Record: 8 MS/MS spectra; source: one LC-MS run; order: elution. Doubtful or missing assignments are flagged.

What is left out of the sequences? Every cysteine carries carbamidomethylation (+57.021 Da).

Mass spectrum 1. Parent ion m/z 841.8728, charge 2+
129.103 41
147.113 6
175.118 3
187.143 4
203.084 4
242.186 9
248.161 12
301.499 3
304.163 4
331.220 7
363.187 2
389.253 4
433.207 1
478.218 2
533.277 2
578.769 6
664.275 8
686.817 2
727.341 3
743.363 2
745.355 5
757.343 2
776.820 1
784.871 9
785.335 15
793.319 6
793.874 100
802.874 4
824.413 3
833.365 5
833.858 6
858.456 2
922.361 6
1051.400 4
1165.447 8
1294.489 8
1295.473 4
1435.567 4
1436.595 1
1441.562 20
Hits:
- IKFENEEEGEDDTK (prob. 99%)
Formula: C70H107N17O31
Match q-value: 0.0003
Protein: Sjogren syndrome antigen B (SSB, A0A8V0ZTE2)
Fragment matches:
129.103 41 y1-H2O
147.113 6 y1
175.118 3 unknown
187.143 4 unknown
203.084 4 unknown
242.186 9 b2
248.161 12 y2
301.499 3 unknown
304.163 4 unknown
331.220 7 unknown
363.187 2 y3
389.253 4 b3
433.207 1 unknown
478.218 2 y4
533.277 2 unknown
578.769 6 unknown
664.275 8 y6
686.817 2 unknown
727.341 3 unknown
743.363 2 b6-H2O
745.355 5 unknown
757.343 2 unknown
776.820 1 y13-NH3²⁺
784.871 9 unknown
785.335 15 y13²⁺
793.319 6 y7
793.874 100 unknown
802.874 4 unknown
824.413 3 unknown
833.365 5 prec-NH3²⁺
833.858 6 unknown
858.456 2 unknown
922.361 6 y8
1051.400 4 y9
1165.447 8 y10
1294.489 8 y11
1295.473 4 unknown
1435.567 4 b12
1436.595 1 unknown
1441.562 20 y12

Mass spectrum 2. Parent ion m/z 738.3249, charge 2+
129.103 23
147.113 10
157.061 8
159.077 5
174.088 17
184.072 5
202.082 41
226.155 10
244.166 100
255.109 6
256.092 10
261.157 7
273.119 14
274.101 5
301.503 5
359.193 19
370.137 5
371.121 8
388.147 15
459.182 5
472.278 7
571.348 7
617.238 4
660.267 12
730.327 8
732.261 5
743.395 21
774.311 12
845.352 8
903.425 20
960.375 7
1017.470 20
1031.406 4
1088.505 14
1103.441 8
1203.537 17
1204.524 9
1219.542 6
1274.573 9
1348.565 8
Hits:
- NSADANCGDVIDPK (prob. 99%)
Formula: C58H94N18O25S
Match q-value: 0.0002
Fragment matches:
129.103 23 y1-H2O
147.113 10 y1
157.061 8 unknown
159.077 5 SA internal
174.088 17 a2
184.072 5 b2-H2O
202.082 41 b2
226.155 10 y2-H2O
244.166 100 y2
255.109 6 b3-H2O
256.092 10 b3-NH3
261.157 7 unknown
273.119 14 b3
274.101 5 unknown
301.503 5 unknown
359.193 19 y3
370.137 5 b4-H2O
371.121 8 b4-NH3
388.147 15 b4
459.182 5 b5
472.278 7 y4
571.348 7 y5
617.238 4 unknown
660.267 12 unknown
730.327 8 unknown
732.261 5 unknown
743.395 21 y7
774.311 12 unknown
845.352 8 unknown
903.425 20 y8
960.375 7 unknown
1017.470 20 y9
1031.406 4 unknown
1088.505 14 y10
1103.441 8 unknown
1203.537 17 y11
1204.524 9 unknown
1219.542 6 unknown
1274.573 9 y12
1348.565 8 unknown

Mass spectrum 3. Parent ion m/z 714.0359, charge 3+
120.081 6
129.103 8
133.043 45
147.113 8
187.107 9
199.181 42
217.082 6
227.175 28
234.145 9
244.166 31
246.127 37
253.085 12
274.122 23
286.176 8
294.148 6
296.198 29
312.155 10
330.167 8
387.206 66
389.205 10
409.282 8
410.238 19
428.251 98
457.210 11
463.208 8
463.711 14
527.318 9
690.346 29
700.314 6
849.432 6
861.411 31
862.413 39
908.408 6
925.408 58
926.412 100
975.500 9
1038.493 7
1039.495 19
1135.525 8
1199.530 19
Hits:
- DTLLALHQHGGHAVPPFDSK (prob. 90%)
Formula: C96H146N28O28
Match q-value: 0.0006
Protein: Interferon regulatory factor 2 binding protein 2 (IRF2BP2, A0A8V0XZF3)
Fragment matches:
120.081 6 F immonium
129.103 8 y1-H2O
133.043 45 unknown
147.113 8 y1
187.107 9 unknown
199.181 42 unknown
217.082 6 b2
227.175 28 unknown
234.145 9 y2
244.166 31 unknown
246.127 37 unknown
253.085 12 unknown
274.122 23 unknown
286.176 8 unknown
294.148 6 unknown
296.198 29 unknown
312.155 10 b3-H2O
330.167 8 b3
387.206 66 unknown
389.205 10 unknown
409.282 8 unknown
410.238 19 unknown
428.251 98 unknown
457.210 11 unknown
463.208 8 unknown
463.711 14 unknown
527.318 9 unknown
690.346 29 y6
700.314 6 unknown
849.432 6 y16²⁺
861.411 31 unknown
862.413 39 unknown
908.408 6 unknown
925.408 58 unknown
926.412 100 unknown
975.500 9 unknown
1038.493 7 unknown
1039.495 19 unknown
1135.525 8 unknown
1199.530 19 unknown

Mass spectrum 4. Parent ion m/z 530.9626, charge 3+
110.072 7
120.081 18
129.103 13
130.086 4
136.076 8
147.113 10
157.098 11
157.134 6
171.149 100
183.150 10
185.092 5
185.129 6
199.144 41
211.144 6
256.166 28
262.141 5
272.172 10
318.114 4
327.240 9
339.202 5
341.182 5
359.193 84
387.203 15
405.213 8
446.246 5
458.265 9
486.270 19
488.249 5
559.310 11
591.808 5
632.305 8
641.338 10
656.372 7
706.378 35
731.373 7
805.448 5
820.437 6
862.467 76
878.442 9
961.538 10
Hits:
- VPIVFNQHGVVEPR (prob. 90%)
Formula: C73H115N21O19
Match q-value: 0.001
Protein: Vacuolar protein sorting 13 homolog D (VPS13D, A0A8V0ZAE9)
Fragment matches:
110.072 7 H immonium
120.081 18 F immonium
129.103 13 unknown
130.086 4 unknown
136.076 8 unknown
147.113 10 unknown
157.098 11 unknown
157.134 6 unknown
171.149 100 unknown
183.150 10 unknown
185.092 5 unknown
185.129 6 unknown
199.144 41 unknown
211.144 6 unknown
256.166 28 unknown
262.141 5 unknown
272.172 10 y2
318.114 4 unknown
327.240 9 unknown
339.202 5 unknown
341.182 5 unknown
359.193 84 unknown
387.203 15 unknown
405.213 8 unknown
446.246 5 unknown
458.265 9 unknown
486.270 19 unknown
488.249 5 b9-NH3²⁺
559.310 11 unknown
591.808 5 y10²⁺
632.305 8 unknown
641.338 10 y11²⁺
656.372 7 y6
706.378 35 unknown
731.373 7 unknown
805.448 5 unknown
820.437 6 unknown
862.467 76 unknown
878.442 9 unknown
961.538 10 unknown
Likely also present: VVGVFTVPDK, 2+, precursor 530.80. Ions: y1 at 147.11; b2 at 199.14; b3 at 256.17; y2 at 262.14; y3 at 359.19; y5 at 559.31; y6 at 706.38; y7 at 805.45; y8 at 862.47; y9 at 961.54

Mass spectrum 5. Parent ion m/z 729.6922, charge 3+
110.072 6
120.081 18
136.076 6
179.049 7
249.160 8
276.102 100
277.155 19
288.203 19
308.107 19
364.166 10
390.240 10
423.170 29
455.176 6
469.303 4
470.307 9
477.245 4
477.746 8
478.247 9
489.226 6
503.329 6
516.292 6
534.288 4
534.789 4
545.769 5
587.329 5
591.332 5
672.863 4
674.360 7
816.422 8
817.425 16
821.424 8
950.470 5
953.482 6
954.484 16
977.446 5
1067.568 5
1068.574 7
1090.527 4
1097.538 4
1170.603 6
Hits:
- LTGHHETSNIFEFSAGVANR (prob. 90%)
Formula: C95H143N29O31
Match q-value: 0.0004
Protein: Glutamine synthetase (GSL, A0A1L1RZG8)
Fragment matches:
110.072 6 H immonium
120.081 18 F immonium
136.076 6 unknown
179.049 7 unknown
249.160 8 unknown
276.102 100 unknown
277.155 19 unknown
288.203 19 unknown
308.107 19 unknown
364.166 10 unknown
390.240 10 unknown
423.170 29 unknown
455.176 6 unknown
469.303 4 unknown
470.307 9 unknown
477.245 4 unknown
477.746 8 unknown
478.247 9 unknown
489.226 6 b9²⁺
503.329 6 unknown
516.292 6 y5
534.288 4 unknown
534.789 4 unknown
545.769 5 b10²⁺
587.329 5 y6
591.332 5 unknown
672.863 4 unknown
674.360 7 y7
816.422 8 unknown
817.425 16 unknown
821.424 8 y8
950.470 5 y9
953.482 6 unknown
954.484 16 unknown
977.446 5 b9
1067.568 5 unknown
1068.574 7 unknown
1090.527 4 b10
1097.538 4 y10
1170.603 6 unknown

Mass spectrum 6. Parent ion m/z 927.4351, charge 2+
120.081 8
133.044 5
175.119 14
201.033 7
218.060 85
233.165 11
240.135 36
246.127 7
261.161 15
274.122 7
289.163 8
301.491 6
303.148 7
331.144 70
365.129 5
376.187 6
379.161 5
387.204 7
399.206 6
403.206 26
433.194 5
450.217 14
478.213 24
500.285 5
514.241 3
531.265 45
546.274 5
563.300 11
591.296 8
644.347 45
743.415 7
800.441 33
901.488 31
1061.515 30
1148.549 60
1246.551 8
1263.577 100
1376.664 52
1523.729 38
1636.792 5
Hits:
- GCIFLDSCTGVIQNNR (prob. 99%)
Formula: C76H124N24O26S2
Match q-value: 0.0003
Fragment matches:
120.081 8 F immonium
133.044 5 C(cam) immonium
175.119 14 y1
201.033 7 unknown
218.060 85 b2
233.165 11 IF-CO internal
240.135 36 unknown
246.127 7 CI-CO internal
261.161 15 IF internal
274.122 7 CI internal
289.163 8 y2
301.491 6 unknown
303.148 7 a3
331.144 70 b3
365.129 5 unknown
376.187 6 FLD internal
379.161 5 unknown
387.204 7 unknown
399.206 6 unknown
403.206 26 y3
433.194 5 unknown
450.217 14 a4
478.213 24 b4
500.285 5 unknown
514.241 3 y4-NH3
531.265 45 y4
546.274 5 unknown
563.300 11 a5
591.296 8 b5
644.347 45 y5
743.415 7 y6
800.441 33 y7
901.488 31 y8
1061.515 30 y9
1148.549 60 y10
1246.551 8 y11-NH3
1263.577 100 y11
1376.664 52 y12
1523.729 38 y13
1636.792 5 unknown

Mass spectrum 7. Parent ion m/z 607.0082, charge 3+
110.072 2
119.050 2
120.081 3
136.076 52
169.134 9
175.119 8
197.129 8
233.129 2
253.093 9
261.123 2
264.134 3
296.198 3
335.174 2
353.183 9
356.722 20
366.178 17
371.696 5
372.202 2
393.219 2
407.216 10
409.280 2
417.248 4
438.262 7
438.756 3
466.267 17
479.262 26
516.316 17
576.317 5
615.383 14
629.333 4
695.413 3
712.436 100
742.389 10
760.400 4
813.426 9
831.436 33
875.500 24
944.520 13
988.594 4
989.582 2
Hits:
- DHILPPSAIYPVVLER (prob. 99%)
Formula: C85H135N21O23
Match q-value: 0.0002
Protein: Diacylglycerol kinase (DGKA, A0A8V0ZZL0)
Fragment matches:
110.072 2 H immonium
119.050 2 unknown
120.081 3 unknown
136.076 52 Y immonium
169.134 9 PV-CO internal
175.119 8 y1
197.129 8 PV internal
233.129 2 YP-CO internal
253.093 9 b2
261.123 2 YP internal
264.134 3 unknown
296.198 3 PVV internal
335.174 2 unknown
353.183 9 PPSA internal
356.722 20 y6²⁺
366.178 17 b3
371.696 5 b7-H2O²⁺
372.202 2 unknown
393.219 2 unknown
407.216 10 b8-H2O²⁺
409.280 2 PVVL internal
417.248 4 y3
438.262 7 unknown
438.756 3 unknown
466.267 17 PPSAI internal
479.262 26 b4
516.316 17 y4
576.317 5 b5
615.383 14 y5
629.333 4 PPSAIY internal
695.413 3 y6-NH3
712.436 100 y6
742.389 10 b7-H2O
760.400 4 b7
813.426 9 b8-H2O
831.436 33 b8
875.500 24 y7
944.520 13 b9
988.594 4 unknown
989.582 2 unknown

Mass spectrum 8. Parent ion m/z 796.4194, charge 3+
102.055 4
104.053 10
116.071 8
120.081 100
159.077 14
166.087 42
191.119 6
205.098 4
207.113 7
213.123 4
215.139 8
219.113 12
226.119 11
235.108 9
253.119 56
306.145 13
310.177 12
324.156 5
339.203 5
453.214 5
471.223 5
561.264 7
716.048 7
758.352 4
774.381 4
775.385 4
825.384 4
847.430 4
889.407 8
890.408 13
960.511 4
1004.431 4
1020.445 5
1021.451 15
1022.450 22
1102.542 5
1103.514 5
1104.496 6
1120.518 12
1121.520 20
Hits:
- ELPQLLASVIESESEILHHDK (prob. 60%)
- none of these (prob. 40%)
Fragment matches:
102.055 4 a1
104.053 10 unknown
116.071 8 unknown
120.081 100 unknown
159.077 14 unknown
166.087 42 unknown
191.119 6 unknown
205.098 4 unknown
207.113 7 unknown
213.123 4 unknown
215.139 8 a2
219.113 12 unknown
226.119 11 unknown
235.108 9 unknown
253.119 56 unknown
306.145 13 unknown
310.177 12 unknown
324.156 5 unknown
339.203 5 unknown
453.214 5 unknown
471.223 5 unknown
561.264 7 unknown
716.048 7 unknown
758.352 4 unknown
774.381 4 unknown
775.385 4 unknown
825.384 4 unknown
847.430 4 y15²⁺
889.407 8 unknown
890.408 13 unknown
960.511 4 y17²⁺
1004.431 4 unknown
1020.445 5 unknown
1021.451 15 unknown
1022.450 22 unknown
1102.542 5 unknown
1103.514 5 unknown
1104.496 6 unknown
1120.518 12 unknown
1121.520 20 unknown

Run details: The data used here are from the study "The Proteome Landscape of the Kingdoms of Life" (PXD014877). Conditions of this sample: organism: Gallus gallus; fraction: high-pH fraction 7. The proteins were cleaved with trypsin. Measured on Q Exactive (HCD).